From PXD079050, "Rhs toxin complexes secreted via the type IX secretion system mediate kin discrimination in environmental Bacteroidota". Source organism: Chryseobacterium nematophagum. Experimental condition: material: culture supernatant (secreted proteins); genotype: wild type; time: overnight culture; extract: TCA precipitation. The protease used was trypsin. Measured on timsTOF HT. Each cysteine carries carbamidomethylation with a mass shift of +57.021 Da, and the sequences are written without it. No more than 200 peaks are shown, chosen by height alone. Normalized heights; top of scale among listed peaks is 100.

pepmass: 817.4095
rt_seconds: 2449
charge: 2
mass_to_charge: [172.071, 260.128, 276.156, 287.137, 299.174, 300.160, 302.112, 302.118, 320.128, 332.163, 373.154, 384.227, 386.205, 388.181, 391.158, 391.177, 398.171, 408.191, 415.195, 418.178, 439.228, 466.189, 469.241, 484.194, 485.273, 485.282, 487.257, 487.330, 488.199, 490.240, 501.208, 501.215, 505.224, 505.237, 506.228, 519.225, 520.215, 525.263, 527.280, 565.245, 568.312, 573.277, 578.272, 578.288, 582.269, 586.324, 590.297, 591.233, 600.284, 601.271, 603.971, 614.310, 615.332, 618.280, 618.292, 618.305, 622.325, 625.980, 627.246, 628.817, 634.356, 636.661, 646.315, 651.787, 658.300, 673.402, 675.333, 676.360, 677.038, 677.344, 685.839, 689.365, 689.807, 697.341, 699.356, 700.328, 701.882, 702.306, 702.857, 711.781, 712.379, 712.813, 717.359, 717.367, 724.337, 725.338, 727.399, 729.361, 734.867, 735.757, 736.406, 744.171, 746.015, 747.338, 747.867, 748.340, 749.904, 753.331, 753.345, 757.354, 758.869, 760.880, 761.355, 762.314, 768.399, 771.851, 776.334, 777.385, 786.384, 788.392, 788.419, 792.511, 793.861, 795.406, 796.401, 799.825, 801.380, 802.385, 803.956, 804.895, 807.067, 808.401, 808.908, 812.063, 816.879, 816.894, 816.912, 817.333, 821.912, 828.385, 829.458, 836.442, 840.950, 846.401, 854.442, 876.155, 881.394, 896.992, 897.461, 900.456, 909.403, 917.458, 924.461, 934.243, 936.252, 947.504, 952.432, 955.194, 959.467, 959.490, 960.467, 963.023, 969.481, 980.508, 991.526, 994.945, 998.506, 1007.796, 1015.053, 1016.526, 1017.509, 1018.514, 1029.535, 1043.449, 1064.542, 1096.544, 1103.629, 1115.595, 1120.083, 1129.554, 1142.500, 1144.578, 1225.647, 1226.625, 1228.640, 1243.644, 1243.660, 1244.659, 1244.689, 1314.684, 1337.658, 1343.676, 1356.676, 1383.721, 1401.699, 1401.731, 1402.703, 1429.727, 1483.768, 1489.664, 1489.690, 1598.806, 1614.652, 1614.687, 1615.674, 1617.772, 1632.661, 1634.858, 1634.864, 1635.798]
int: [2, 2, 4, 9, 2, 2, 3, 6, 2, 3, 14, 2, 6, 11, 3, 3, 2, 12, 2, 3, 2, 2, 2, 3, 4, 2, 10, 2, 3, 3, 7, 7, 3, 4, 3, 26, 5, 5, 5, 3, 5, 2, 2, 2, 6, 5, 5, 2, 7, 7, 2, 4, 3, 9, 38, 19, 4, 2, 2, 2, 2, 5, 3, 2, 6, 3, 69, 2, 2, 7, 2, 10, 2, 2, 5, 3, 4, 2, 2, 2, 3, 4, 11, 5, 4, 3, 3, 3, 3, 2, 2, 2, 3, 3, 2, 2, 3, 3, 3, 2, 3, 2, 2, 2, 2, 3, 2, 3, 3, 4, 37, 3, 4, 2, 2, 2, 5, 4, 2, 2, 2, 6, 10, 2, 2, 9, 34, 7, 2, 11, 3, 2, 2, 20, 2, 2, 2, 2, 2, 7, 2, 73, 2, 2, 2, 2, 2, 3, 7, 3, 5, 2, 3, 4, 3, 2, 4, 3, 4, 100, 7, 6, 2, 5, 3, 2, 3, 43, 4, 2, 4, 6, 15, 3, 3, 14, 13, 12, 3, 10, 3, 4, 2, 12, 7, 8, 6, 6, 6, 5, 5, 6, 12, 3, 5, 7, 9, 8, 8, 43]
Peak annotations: 276.16 = y2, 391.18 = y3, 505.22 = y4, 618.31 = y5, 675.33 = y6, 788.42 = y7, 917.46 = y8, 1115.60 = y10, 1243.66 = y11, 622.33 = y11(2+), 1314.68 = y12, 1401.73 = y13, 320.13 = b3, 391.16 = b4, 519.23 = b5, 618.29 = b6, 717.36 = b7, 846.40 = b8, 959.49 = b9, 1016.53 = b10, 1243.64 = b12, 488.20 = y4-NH3, 658.30 = y6-NH3, 386.21 = y7-NH3(2+), 1383.72 = y13-H2O, 302.12 = b3-H2O, 373.15 = b4-H2O, 501.22 = b5-H2O, 600.28 = b6-H2O, 601.27 = b6-NH3, 699.36 = b7-H2O, 700.33 = b7-NH3, 828.39 = b8-H2O, 998.51 = b10-H2O, 1225.65 = b12-H2O, 1226.63 = b12-NH3, 590.30 = a6, 689.37 = a7, 808.40 = p-H2O(2+), 808.91 = p-NH3(2+), 287.14 = internal SAQ, 299.17 = internal AQV, 388.18 = internal TSAQ, 1244.66 = y11+i
Peptide matches:
* MTSAQVVELGLNDEK: very strong, 99%
Calculated mass: 1632.8029 Da | Precursor error: +1.0 ppm | Matched intensity: 52% | Cleavages seen: 12 of 14 | Source protein: Lipoprotein (D1632_13195, A0A3M7L8L6)